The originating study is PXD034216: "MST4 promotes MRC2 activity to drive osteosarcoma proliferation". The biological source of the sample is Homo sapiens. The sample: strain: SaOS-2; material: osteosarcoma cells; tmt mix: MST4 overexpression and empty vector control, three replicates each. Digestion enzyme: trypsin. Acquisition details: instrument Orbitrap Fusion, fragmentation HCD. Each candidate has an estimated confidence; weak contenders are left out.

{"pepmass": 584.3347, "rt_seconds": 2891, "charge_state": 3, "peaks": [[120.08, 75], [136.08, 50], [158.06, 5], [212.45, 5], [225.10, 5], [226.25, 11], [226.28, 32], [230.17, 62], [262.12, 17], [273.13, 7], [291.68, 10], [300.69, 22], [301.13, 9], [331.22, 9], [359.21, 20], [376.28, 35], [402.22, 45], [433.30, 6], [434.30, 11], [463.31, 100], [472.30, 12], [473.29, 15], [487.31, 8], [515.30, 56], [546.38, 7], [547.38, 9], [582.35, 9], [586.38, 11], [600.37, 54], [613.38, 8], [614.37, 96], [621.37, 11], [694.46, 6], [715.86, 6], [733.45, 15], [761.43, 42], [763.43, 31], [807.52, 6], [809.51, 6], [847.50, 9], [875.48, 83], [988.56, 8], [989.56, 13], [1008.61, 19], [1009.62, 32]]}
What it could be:
* (tmt)-GDIVFNIYHSK(tmt), 99%
Molecular formula: C76[13C]8H129N17[15N]2O21; Calculated monoisotopic mass: 1749.9820 Da; Precursor error: +0.2 ppm; Intensity explained: 77%; Bonds covered: 9 of 10; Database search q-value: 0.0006; Organism: Homo sapiens
Ions assigned: y1 = 376.28, y2 = 463.31, y3 = 600.37, y3(2+) = 300.69, y4 = 763.43, b2 = 402.22, b3 = 515.30, b4 = 614.37, b5 = 761.43, b6 = 875.48, b7 = 988.56, y3-H2O = 582.35, y3-H2O(2+) = 291.68, a3 = 487.31, a4 = 586.38, a5 = 733.45, internal HS = 225.10, internal FN = 262.12, internal YH-CO = 273.13, internal YH = 301.13, imm. F = 120.08, imm. Y = 136.08, whole tag = 230.17